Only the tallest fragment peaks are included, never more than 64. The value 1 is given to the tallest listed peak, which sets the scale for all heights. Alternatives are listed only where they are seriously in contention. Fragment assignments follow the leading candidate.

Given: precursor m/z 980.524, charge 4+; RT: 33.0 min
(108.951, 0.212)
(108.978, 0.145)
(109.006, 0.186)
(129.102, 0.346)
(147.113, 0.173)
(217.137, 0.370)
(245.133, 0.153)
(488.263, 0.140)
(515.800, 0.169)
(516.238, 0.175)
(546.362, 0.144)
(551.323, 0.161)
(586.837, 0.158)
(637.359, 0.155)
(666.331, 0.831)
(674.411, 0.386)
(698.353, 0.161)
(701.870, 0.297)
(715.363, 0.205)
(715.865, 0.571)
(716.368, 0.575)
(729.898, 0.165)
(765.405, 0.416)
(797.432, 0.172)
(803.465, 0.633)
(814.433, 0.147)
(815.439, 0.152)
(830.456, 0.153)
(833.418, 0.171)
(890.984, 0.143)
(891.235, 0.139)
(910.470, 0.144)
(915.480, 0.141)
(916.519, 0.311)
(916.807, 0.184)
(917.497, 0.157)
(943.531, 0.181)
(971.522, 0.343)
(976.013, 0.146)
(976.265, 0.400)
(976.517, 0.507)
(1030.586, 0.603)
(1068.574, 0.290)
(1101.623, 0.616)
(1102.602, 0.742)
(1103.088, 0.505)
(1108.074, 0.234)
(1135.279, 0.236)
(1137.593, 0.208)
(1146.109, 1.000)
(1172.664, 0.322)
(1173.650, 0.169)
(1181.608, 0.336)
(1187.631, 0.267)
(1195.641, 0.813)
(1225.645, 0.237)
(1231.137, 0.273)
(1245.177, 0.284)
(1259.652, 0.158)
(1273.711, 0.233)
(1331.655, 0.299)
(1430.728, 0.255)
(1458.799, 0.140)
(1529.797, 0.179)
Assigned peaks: {"y1-18": 129.102, "y1": 147.113, "a2": 217.137, "b2": 245.133, "y9^2+": 515.800, "y5": 546.362, "y10^2+": 551.323, "y11^2+": 586.837, "y12^2+": 637.359, "b13^2+": 666.331, "b7-18": 698.353, "b14^2+": 715.865, "b7": 716.368, "y14^2+": 729.898, "b15^2+": 765.405, "y23^3+": 797.432, "y7": 803.465, "y24^3+": 830.456, "y17^2+": 917.497, "b9": 943.531, "precursor-18^4+": 976.013, "precursor-17^4+": 976.265, "precursor-17^4+ isotope": 976.517, "y9": 1030.586, "y31^3+": 1068.574, "y10": 1101.623, "y21^2+": 1102.602, "b22^2+": 1108.074, "y33^3+": 1135.279, "y22-17^2+": 1137.593, "y22^2+": 1146.109, "y11": 1172.664, "b23^2+": 1181.608, "y23^2+": 1195.641, "y36^3+": 1225.645, "b24^2+": 1231.137, "y24^2+": 1245.177, "b25^2+": 1259.652, "y12": 1273.711, "b13": 1331.655, "b14": 1430.728, "y14": 1458.799, "b15": 1529.797}
Peptide matches:
* IMDGVTVKVSGEDVVVSGANKEFVGQTAANIEQATKVK: 99%
Modifications: none | Formula: C169H284N46O58S | Calculated monoisotopic mass: 3918.0408 Da | Bonds covered: 21 of 37 | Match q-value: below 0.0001 | Protein: Large ribosomal subunit protein uL6 (rpl6, Q6LXD7) | Position in protein: 124-161 | Species: Methanococcus maripaludis | Observed mass: 3918.067 Da | Residues whose order the peaks leave open: I1-M2, D3-V5, T6-V7, K8-V9, S10-D13, G18-K21, N30-I31, E32-Q33, A34-V37

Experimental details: Organisms in this study: Nitratidesulfovibrio vulgaris str. Hildenborough and Methanococcus maripaludis S2. Experimental condition: treatment: monoculture; material: whole cells; medium: CCMA medium, anaerobic, 37 °C; time: stationary phase. Cleavage enzyme: trypsin. MS2 spectra: HCD, acquired on Orbitrap Exploris 480.